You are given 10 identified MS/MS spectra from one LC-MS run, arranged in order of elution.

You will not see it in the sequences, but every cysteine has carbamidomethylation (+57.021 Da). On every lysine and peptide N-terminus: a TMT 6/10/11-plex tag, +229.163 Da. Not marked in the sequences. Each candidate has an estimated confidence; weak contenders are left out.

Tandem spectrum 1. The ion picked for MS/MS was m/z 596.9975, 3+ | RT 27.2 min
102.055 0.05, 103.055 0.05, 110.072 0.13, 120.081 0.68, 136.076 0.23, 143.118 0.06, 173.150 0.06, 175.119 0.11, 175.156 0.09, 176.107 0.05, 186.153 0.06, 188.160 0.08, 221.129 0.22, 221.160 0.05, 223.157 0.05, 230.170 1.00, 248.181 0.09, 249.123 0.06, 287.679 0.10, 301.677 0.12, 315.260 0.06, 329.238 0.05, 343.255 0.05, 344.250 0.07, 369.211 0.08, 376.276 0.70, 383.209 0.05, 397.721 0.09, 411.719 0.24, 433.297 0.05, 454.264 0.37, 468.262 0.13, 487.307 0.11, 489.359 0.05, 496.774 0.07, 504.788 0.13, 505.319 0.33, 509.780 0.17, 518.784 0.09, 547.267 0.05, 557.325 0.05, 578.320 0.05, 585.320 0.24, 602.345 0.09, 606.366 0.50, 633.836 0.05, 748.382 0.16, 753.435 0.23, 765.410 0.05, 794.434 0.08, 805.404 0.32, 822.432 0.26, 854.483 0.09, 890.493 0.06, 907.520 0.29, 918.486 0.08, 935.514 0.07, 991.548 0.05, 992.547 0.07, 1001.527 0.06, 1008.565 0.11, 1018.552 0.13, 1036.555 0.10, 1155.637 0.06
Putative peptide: RSEYGLTFTEK
Match confidence: 0.99
Could also be: -
Source protein: Non-selective voltage-gated ion channel VDAC2 (vdac2, Q8AWD0) | Position in protein: 64-74 | Precursor neutral mass: 1787.971 Da | Residues whose order the peaks leave open: R1-E3
Assignments: E immonium at 102.06; F immonium at 120.08; Y immonium at 136.08; int TF-28 at 221.13; intact tag at 230.17; int TF at 249.12; b(3)^2 at 301.68; y(1) at 376.28; b(4)^2 at 383.21; b(5)^2 at 411.72; b(6)^2 at 468.26; y(2)-18 at 487.31; y(2) at 505.32; b(7)-18^2 at 509.78; b(7)^2 at 518.78; b(3)-17 at 585.32; b(3) at 602.35; y(3) at 606.37; b(9)-18^2 at 633.84; b(4)-17 at 748.38; y(4) at 753.44; b(4) at 765.41; a(5) at 794.43; b(5)-17 at 805.40; b(5) at 822.43; y(5) at 854.48; a(6) at 907.52; b(6)-17 at 918.49; b(6) at 935.51; a(7) at 1008.57; b(7)-18 at 1018.55; b(7) at 1036.56

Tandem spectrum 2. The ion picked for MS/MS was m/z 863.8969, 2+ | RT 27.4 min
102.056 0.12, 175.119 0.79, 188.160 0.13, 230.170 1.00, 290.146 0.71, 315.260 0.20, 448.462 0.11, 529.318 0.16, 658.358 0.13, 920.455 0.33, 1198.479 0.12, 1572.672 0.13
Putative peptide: LGEEFDETTADDR
Match confidence: 0.90
Could also be: -
Precursor neutral mass: 1725.779 Da | Residues whose order the peaks leave open: L1-E3, F5-D6, E7-D11
Assignments: E immonium at 102.06; y(1) at 175.12; intact tag at 230.17; y(2) at 290.15; a(1) at 315.26; b(3) at 529.32; b(4) at 658.36; b(6) at 920.46; y(10) at 1198.48

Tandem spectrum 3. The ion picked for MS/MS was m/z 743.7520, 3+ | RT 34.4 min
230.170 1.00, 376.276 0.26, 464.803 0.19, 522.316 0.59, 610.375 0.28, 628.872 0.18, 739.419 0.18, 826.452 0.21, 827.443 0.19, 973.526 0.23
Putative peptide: KNPGTSVNFSEFSK
Match confidence: 0.90
Could also be: -
Source protein: High mobility group protein B2 (hmgb2a, A0A8M1N808) | Position in protein: 29-42 | Precursor neutral mass: 2228.234 Da | Residues whose order the peaks leave open: K1-S6, V7-N8, F12-S13
Assignments: intact tag at 230.17; y(1) at 376.28; b(6)^2 at 522.32; y(3) at 610.38; b(8)^2 at 628.87; y(4) at 739.42; y(5) at 826.45; y(6) at 973.53

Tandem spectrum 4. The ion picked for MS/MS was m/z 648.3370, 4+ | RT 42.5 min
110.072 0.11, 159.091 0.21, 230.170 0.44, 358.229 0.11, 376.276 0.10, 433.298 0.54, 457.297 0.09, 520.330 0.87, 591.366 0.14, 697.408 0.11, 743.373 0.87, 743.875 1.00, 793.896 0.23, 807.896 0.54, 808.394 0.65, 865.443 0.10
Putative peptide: QVEAERDELADELASNASGK
Match confidence: 0.90
Could also be: -
Source protein: Myosin-11a isoform X1 (myh11a, A0A8M9QFE6) | Position in protein: 1712-1731 | Precursor neutral mass: 2589.319 Da | Residues whose order the peaks leave open: E3-D11, L13-N16
Assignments: intact tag at 230.17; b(1) at 358.23; y(1) at 376.28; y(2) at 433.30; b(2) at 457.30; y(3) at 520.33; y(4) at 591.37; b(11)^2 at 743.37; b(11)^2+i at 743.88; b(12)^2 at 807.90; b(12)^2+i at 808.39

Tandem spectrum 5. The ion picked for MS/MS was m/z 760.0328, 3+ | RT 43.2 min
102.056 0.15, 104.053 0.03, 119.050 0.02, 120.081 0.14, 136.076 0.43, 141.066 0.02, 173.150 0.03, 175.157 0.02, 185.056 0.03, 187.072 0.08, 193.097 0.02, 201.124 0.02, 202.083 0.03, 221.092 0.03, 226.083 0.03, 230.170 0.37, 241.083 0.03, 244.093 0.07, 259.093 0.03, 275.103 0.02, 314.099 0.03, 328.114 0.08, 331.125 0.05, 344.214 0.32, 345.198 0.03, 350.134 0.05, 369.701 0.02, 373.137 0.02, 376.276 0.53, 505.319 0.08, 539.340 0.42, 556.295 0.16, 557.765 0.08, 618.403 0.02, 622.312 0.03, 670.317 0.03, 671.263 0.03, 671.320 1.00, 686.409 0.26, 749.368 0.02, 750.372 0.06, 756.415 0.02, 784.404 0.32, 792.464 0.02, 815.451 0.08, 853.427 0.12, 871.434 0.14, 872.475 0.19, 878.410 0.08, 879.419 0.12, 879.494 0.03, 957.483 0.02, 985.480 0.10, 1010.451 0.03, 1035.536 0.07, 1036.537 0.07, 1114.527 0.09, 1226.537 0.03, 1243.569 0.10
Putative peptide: NPDDISNEEYGEFYK
Match confidence: 0.99
Could also be: -
Source protein: Heat shock protein HSP 90-beta (hsp90ab1, O57521) | Position in protein: 291-305 | Precursor neutral mass: 2277.077 Da | Residues whose order the peaks leave open: P2-D3
Assignments: E immonium at 102.06; F immonium at 120.08; Y immonium at 136.08; int GE at 187.07; int YG-28 at 193.10; int IS at 201.12; int SN at 202.08; int YG at 221.09; int NE-18 at 226.08; intact tag at 230.17; int EE-18 at 241.08; int NE at 244.09; int EE at 259.09; int PDD at 328.11; int SNE at 331.13; b(1) at 344.21; int EYG at 350.13; int NEE at 373.14; y(1) at 376.28; y(2) at 539.34; b(3) at 556.30; b(4) at 671.32; y(3) at 686.41; a(5) at 756.42; b(5) at 784.40; y(4) at 815.45; b(6)-18 at 853.43; b(6) at 871.43; y(5) at 872.48; a(7) at 957.48; b(7) at 985.48; y(6) at 1035.54; y(6)+i at 1036.54; b(8) at 1114.53; b(9)-17 at 1226.54; b(9) at 1243.57

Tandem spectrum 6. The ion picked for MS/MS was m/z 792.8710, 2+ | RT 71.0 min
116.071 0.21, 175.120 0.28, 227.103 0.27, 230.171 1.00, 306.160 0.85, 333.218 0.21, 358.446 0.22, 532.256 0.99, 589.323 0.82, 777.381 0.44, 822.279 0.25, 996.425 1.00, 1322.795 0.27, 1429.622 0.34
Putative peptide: MLDMGFEPEMR
Match confidence: 0.99
Could also be: -
Source protein: Probable ATP-dependent RNA helicase DDX4 isoform X1 (ddx4, A0AC58GIH0) | Position in protein: 520-530 | Precursor neutral mass: 1583.727 Da | Residues whose order the peaks leave open: M1-D3, M4-G5, F6-E7, P8-E9
Assignments: y(1) at 175.12; int EP at 227.10; intact tag at 230.17; y(2) at 306.16; a(1) at 333.22; y(4) at 532.26; b(3) at 589.32; b(5) at 777.38; y(8) at 996.43

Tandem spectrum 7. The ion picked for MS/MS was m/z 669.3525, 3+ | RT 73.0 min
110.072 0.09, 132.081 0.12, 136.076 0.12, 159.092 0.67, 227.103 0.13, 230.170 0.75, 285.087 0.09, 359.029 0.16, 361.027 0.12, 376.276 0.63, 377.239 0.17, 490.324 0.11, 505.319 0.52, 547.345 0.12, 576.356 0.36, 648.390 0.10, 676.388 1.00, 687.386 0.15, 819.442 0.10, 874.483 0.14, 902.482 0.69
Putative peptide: FLGEPEVWDQAEK
Match confidence: 0.90
Could also be: -
Source protein: threonine--tRNA ligase (tars1, A8KC60) | Position in protein: 500-512 | Precursor neutral mass: 2005.036 Da | Residues whose order the peaks leave open: P5-E6, V7-W8, D9-Q10
Assignments: W immonium at 159.09; int EP at 227.10; intact tag at 230.17; y(1) at 376.28; b(1) at 377.24; b(2) at 490.32; y(2) at 505.32; b(3) at 547.35; y(3) at 576.36; a(4) at 648.39; b(4) at 676.39; y(4)-17 at 687.39; y(5) at 819.44; a(6) at 874.48; b(6) at 902.48

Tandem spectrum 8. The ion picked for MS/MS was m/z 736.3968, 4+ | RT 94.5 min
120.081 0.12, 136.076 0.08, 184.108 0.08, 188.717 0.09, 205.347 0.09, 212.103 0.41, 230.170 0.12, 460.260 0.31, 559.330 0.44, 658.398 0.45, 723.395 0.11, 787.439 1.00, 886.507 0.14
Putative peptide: ETVVEVPNITWEDIGGLDDVKR
Match confidence: 0.90
Could also be: -
Source protein: Transitional endoplasmic reticulum ATPase (vcp, Q7ZU99) | Position in protein: 466-487 | Precursor neutral mass: 2941.558 Da | Residues whose order the peaks leave open: E1-T2, P7-W11, E12-R22
Assignments: int PN-28 at 184.11; int PN at 212.10; intact tag at 230.17; b(2) at 460.26; b(3) at 559.33; b(4) at 658.40; y(11)^2 at 723.40; b(5) at 787.44; b(6) at 886.51

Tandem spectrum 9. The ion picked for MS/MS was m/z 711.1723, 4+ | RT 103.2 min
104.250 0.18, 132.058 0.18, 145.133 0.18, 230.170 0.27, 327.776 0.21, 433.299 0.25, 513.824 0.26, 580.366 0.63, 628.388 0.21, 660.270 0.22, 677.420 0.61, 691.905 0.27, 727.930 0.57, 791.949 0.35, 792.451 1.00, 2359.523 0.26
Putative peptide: KLPNDINEAEVISLGLPFGK
Match confidence: 0.90
Could also be: -
Source protein: Polypyrimidine tract-binding protein 1 (ptbp1a, Q503D3) | Position in protein: 80-99 | Precursor neutral mass: 2840.660 Da | Residues whose order the peaks leave open: K1-D5, I6-E8, A9-E10, V11-L16, G19-K20
Assignments: intact tag at 230.17; y(2) at 433.30; b(5)^2 at 513.82; y(3) at 580.37; y(4) at 677.42; b(8)^2 at 691.91; b(10)^2 at 791.95

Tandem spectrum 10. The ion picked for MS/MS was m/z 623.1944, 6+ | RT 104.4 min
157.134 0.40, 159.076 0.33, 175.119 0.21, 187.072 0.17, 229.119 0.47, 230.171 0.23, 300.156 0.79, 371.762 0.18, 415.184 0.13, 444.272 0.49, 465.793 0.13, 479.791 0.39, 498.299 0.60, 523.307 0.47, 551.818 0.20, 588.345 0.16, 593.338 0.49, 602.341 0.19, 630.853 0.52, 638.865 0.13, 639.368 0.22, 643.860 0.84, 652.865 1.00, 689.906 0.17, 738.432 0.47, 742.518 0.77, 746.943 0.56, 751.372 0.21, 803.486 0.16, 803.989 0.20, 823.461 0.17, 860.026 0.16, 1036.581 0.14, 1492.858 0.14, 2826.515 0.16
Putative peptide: KEGNASGTTLLDALDAILPPSRPTDKPLR
Match confidence: 0.90
Could also be: -
Source protein: Elongation factor 1-alpha (eef1a, Q92005) | Position in protein: 219-247 | Precursor neutral mass: 3733.123 Da | Residues whose order the peaks leave open: K1-N4, L10-D12, A13-A16, P19-D25, K26-L28
Assignments: int AS at 159.08; y(1) at 175.12; int EG at 187.07; int LD at 229.12; intact tag at 230.17; int LDA at 300.16; y(4)^2 at 371.76; int DALD at 415.18; b(4)^2 at 444.27; b(5)^2 at 479.79; y(11)^3 at 498.30; b(6)^2 at 523.31; b(7)^2 at 551.82; b(8)-18^2 at 593.34; b(8)^2 at 602.34; b(9)-18^2 at 643.86; b(9)^2 at 652.87; y(10)-17^2 at 689.91; y(11)-17^2 at 738.43; y(4) at 742.52; y(11)^2 at 746.94; y(12)^2 at 803.49; y(12)^2+i at 803.99; b(12)^2 at 823.46; y(13)^2 at 860.03

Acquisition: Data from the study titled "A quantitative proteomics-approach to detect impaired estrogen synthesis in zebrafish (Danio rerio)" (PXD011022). The analysed material came from Danio rerio. Sample details: material: testis; time: 21 days exposure. Proteins were subjected to digestion with trypsin. Measurements were performed with Q Exactive as the instrument.